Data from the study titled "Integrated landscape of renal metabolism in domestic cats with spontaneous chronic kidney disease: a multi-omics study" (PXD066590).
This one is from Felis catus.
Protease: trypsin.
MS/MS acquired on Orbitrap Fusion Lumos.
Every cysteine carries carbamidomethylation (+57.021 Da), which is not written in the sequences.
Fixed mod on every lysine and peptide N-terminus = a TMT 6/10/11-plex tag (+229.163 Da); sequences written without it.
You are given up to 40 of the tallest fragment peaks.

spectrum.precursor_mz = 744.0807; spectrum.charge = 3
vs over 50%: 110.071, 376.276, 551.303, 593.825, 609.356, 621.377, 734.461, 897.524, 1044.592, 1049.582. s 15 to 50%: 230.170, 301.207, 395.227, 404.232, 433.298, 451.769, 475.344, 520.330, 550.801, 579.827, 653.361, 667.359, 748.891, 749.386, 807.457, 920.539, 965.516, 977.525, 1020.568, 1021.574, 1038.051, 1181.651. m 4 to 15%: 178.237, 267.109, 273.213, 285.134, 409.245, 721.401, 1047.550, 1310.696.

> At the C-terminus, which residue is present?
The residue is lysine (K).

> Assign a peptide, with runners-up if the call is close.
{"APPNPTLEHFYLTSGK": "confident"}

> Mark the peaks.
376.276: y_1, 433.298: y_2, 520.330: y_3, 621.377: y_4, 734.461: y_5, 897.524: y_6, 1044.592: y_7, 1181.651: y_8, 1310.696: y_9, 965.516: y_15 2+, 301.207: b_1, 609.356: b_4, 807.457: b_6, 920.539: b_7, 1049.582: b_8, 593.825: b_9 2+, 667.359: b_10 2+, 748.891: b_11 2+, 273.213: a_1, 267.109: internal EH, 285.134: internal HF, 110.071: H immonium, 230.170: whole tag, 749.386: b_11 2+ 13C

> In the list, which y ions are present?
y1, y2, y3, y4, y5, y6, y7, y8, y9 and y15.

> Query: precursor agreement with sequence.
The calculated m/z comes out at 744.0806, for an error of +0.1 ppm.

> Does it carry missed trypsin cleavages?
No.